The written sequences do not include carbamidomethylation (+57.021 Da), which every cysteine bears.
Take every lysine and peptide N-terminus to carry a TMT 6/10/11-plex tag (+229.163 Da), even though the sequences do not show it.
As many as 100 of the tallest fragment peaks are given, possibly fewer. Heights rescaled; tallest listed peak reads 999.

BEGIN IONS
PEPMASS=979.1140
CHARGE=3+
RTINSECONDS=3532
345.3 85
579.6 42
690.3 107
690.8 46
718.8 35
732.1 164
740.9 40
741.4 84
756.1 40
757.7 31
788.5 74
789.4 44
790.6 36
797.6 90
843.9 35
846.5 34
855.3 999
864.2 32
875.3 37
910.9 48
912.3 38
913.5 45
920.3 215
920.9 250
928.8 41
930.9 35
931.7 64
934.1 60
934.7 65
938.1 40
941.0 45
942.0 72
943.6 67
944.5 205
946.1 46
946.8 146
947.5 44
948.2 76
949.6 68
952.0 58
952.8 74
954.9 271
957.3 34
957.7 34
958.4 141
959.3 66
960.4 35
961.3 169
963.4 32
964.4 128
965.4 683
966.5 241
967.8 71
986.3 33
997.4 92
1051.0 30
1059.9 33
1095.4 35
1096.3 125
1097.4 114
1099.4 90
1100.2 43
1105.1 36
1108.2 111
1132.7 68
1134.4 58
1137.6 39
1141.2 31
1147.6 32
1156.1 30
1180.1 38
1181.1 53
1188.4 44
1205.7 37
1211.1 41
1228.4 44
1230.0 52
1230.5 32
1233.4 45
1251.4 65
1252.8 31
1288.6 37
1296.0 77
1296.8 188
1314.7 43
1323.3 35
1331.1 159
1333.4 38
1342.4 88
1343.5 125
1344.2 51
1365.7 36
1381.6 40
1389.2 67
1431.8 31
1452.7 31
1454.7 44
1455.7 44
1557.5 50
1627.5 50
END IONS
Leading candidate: DPHGNIECVQTLDMMPENFSDTR (99%)
Precursor mass error: +1.8 ppm
Explained intensity: 39%
Backbone bonds with an ion: 11 of 22
Precursor neutral mass: 2934.320 Da
Order not shown by the fragments: P2-V9, P16-E17, F19-D21, T22-R23
Fragment ions: b1 = 345.3, b10++ = 690.3, b11++ = 740.9, b12++ = 797.6, b13++ = 855.3, b14++ = 920.9, a7 or y16-NH3++ = 964.4, y8 = 965.4, y8 isotope = 966.5, y9 = 1096.3, b17++ = 1099.4, b8-H2O = 1134.4, b18++ = 1156.1, b9 = 1251.4, y22++ = 1296.0, b21++ = 1331.1, y11 = 1342.4

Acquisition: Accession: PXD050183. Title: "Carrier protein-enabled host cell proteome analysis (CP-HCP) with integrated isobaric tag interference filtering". The sample derives from Escherichia coli. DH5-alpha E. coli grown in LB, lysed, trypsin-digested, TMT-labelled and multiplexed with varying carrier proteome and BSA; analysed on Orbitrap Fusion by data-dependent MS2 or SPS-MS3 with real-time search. Sample conditions: strain: DH5-alpha; material: cell lysate digest; medium: LB broth. Enzyme used for proteolysis: trypsin. These are CID spectra acquired on Orbitrap Fusion. The fragment scans are low resolution (about ±0.5 m/z).